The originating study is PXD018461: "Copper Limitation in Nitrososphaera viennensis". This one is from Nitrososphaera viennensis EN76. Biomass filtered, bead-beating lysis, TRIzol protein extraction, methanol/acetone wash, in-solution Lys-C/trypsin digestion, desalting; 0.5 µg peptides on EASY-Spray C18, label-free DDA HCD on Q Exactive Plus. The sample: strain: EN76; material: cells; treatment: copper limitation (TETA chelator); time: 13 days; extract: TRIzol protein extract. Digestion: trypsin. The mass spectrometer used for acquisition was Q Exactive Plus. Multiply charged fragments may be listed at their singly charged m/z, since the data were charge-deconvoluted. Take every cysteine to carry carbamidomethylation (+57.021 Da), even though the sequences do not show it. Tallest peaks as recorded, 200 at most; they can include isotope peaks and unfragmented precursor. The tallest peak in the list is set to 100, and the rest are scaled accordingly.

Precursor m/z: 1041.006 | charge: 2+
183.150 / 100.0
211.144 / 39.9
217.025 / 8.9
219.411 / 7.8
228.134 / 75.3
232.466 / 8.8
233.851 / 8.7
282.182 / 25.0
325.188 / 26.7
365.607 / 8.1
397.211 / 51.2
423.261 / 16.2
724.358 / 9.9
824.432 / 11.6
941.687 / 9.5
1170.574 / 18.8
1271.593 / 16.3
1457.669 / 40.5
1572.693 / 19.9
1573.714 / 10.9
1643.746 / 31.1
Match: LNPIADWTSEMVWDYIK
Estimated confidence: 99%
Modifications: none
Calculated monoisotopic mass: 2079.9976 Da
Cleavages seen: 8 of 16
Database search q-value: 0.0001
Source protein: Adenosine 5'-phosphosulfate reductase (NVIE_012560, A0A060HFV9)
Location: 172-188
Taxon: Nitrososphaera viennensis
Measured neutral mass: 2079.997 Da
Order not shown by the fragments: L1-N2, T8-V12, W13-D14, Y15-K17
Fragment ions:
183.150	PI-CO internal
211.144	PI internal
228.134	b2
282.182	PIA internal
325.188	b3
397.211	PIAD internal
423.261	y3
724.358	y5
1271.593	y10
1457.669	y11
1572.693	y12
1643.746	y13